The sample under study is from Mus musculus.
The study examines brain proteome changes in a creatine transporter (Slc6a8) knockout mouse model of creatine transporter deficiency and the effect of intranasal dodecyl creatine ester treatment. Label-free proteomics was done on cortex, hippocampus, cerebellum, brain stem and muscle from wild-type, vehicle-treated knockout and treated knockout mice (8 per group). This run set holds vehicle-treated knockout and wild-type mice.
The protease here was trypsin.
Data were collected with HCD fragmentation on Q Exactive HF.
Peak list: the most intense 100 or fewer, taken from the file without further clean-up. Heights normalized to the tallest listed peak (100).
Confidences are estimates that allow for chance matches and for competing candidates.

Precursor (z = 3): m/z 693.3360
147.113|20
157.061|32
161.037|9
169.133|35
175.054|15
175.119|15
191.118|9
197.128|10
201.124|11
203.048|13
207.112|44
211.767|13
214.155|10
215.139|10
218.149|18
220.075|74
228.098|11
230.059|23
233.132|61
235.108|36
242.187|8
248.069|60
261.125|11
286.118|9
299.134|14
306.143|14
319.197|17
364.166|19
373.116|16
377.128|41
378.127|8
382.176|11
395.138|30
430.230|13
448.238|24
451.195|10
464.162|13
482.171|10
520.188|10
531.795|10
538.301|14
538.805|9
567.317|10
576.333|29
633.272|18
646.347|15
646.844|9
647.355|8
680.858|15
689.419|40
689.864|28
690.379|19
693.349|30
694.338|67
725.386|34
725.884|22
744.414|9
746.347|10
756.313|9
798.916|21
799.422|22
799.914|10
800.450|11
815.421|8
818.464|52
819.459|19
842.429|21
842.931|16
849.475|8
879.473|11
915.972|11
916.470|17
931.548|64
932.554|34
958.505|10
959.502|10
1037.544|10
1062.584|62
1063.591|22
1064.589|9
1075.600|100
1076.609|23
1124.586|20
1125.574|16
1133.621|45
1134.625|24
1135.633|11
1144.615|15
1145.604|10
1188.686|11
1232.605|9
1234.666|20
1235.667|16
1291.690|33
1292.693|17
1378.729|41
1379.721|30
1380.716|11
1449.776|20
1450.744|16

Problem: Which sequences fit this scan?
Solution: C[+57.0215]SFSFASGTAMLELKETAK (firm)

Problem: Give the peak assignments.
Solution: 147.113 [y1 +K]; 218.149 [y2 +A]; 319.197 [y3 +T]; 448.238 [y4 +E]; 576.333 [y5 +K]; 689.419 [y6 +L]; 818.464 [y7 +E]; 931.548 [y8 +L]; 1062.584 [y9 +M]; 531.795 [y9^2]; 1133.621 [y10 +A]; 567.317 [y10^2]; 1234.666 [y11 +T]; 1291.690 [y12 +G]; 646.347 [y12^2]; 1378.729 [y13 +S]; 689.864 [y13^2]; 1449.776 [y14 +A]; 725.386 [y14^2]; 798.916 [y15^2 +F]; 842.429 [y16^2 +S]; 915.972 [y17^2 +F]; 248.069 [b2 +C[+57.0215]S]; 395.138 [b3 +F]; 482.171 [b4 +S]; 201.124 [y2-NH3]; 430.230 [y4-H2O]; 800.450 [y7-H2O]; 680.858 [y13-H2O^2]; 230.059 [b2-H2O]; 377.128 [b3-H2O]; 464.162 [b4-H2O]; 220.075 [a2]; 207.112 [SF-CO internal]; 235.108 [SF internal]; 242.187 [LK internal]; 306.143 [SFA internal]; 364.166 [FSF-H2O internal]; 382.176 [FSF internal]; 646.844 [y12^2 M+1]; 725.884 [y14^2 M+1]; 799.422 [y15^2 M+1]; 842.931 [y16^2 M+1]; 916.470 [y17^2 M+1]; 932.554 [y8 M+1]; 1063.591 [y9 M+1]; 1064.589 [y9 M+2]; 1134.625 [y10 M+1]; 1135.633 [y10 M+2]; 1235.667 [y11 M+1]; 1292.693 [y12 M+1]; 1379.721 [y13 M+1]; 1380.716 [y13 M+2]

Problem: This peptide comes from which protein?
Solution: Titin (Ttn, A2ASS6), residues 9280 to 9298.

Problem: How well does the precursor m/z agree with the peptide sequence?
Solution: Theoretical m/z = 693.3359, thus error = +0.1 ppm.